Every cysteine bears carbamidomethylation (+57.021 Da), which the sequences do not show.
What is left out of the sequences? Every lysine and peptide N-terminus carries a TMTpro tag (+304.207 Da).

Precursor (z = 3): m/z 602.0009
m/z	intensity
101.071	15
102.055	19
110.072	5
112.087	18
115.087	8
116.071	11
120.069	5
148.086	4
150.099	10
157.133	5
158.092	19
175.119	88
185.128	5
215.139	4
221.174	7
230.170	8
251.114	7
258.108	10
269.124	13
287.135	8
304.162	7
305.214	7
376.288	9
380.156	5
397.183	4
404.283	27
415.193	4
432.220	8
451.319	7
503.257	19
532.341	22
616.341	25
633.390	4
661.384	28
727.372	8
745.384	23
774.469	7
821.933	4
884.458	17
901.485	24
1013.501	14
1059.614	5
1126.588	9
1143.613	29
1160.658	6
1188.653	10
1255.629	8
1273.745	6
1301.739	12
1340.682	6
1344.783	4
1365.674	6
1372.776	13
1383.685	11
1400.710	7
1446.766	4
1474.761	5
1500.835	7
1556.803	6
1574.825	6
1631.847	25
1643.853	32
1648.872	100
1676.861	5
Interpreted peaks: 101.07 imm(Q) | 102.06 imm(E) | 112.09 imm(R-NH3) | 157.13 int(LA-CO) | 158.09 y1-NH3 | 175.12 y1 | 185.13 int(LA) | 258.11 int(QE) | 287.14 y2-NH3 | 304.16 y2 | 305.21 cleaved tag | 376.29 a1 | 404.28 b1 | 415.19 y3-NH3 | 432.22 y3 | 503.26 y4 | 532.34 b2 | 616.34 y5 | 633.39 a3 | 661.38 b3 | 727.37 y6-H2O | 745.38 y6 | 774.47 b4 | 884.46 y7-NH3 | 901.49 y7 | 1013.50 y8-NH3 | 1059.61 b6 | 1126.59 y9-NH3 | 1143.61 y9 | 1160.66 a7 | 1188.65 b7 | 1255.63 y10-NH3 | 1273.75 a8 | 1301.74 b8 | 1344.78 a9 | 1372.78 b9 | 1383.69 y11-NH3 | 1400.71 y11 | 1500.84 b10
Peptide: VQELERELAQER - 0.99
Modifications: only the fixed ones
Precursor mass error: -0.1 ppm
Explained intensity: 65%
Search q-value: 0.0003
Protein's organism: Homo sapiens
Neutral mass: 1802.981 Da

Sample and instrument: This one is from Homo sapiens. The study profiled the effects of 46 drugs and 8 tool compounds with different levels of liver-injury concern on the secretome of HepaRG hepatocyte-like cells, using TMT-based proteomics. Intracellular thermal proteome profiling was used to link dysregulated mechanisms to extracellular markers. Proteolysis was carried out with trypsin.